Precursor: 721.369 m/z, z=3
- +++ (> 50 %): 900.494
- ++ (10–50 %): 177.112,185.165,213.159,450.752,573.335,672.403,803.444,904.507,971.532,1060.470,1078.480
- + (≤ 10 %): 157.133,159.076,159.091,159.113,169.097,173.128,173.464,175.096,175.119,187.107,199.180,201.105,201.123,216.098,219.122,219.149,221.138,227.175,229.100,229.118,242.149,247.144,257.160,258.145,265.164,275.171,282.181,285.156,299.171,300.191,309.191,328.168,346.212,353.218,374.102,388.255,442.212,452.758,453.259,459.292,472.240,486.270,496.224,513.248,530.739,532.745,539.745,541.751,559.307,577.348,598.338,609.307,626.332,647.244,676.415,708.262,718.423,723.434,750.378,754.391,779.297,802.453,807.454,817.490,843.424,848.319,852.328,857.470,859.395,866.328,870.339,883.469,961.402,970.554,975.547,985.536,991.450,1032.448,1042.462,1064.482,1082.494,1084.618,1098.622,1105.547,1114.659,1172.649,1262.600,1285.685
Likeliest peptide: IVSAGSC[Carbamidomethyl]TTNSLAPMVNALQK (near certain)
PTMs: carbamidomethylation on C7
Calculated monoisotopic mass: 2161.0871 Da
Share of listed intensity explained: 63%
Bond coverage: 13 of 20
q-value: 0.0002
Fragment matches: y2 (275.171), y3 (388.255), y4 (459.292), y5 (573.335), y6 (672.403), y7 (803.444), y8 (900.494), y8++ (450.752), y9 (971.532), y9++ (486.270), y10 (1084.618), y12 (1285.685), b2 (213.159), b3 (300.191), b10 (991.450), b11 (1078.480), b13 (1262.600), y2-H2O (257.160), y2-NH3 (258.145), y8-NH3 (883.469), b3-H2O (282.181), b4-H2O (353.218), b9-H2O (859.395), b11-H2O (1060.470), a2 (185.165), int SA (159.076), int VS-CO (159.113), int AP (169.097), int SL-CO (173.128), int VS (187.107), int PM-CO (201.105), int SL (201.123), int TN (216.098), int PM (229.100), int LQ (242.149), int VNA (285.156), int NAL (299.171), int PMV (328.168), int PMVN (442.212), int PMVNA (513.248), int PMVNAL (626.332)

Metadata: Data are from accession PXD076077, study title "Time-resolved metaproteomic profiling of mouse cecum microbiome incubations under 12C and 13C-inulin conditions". Digest: trypsin. Tandem mass spectra were obtained on Orbitrap Fusion by means of HCD fragmentation.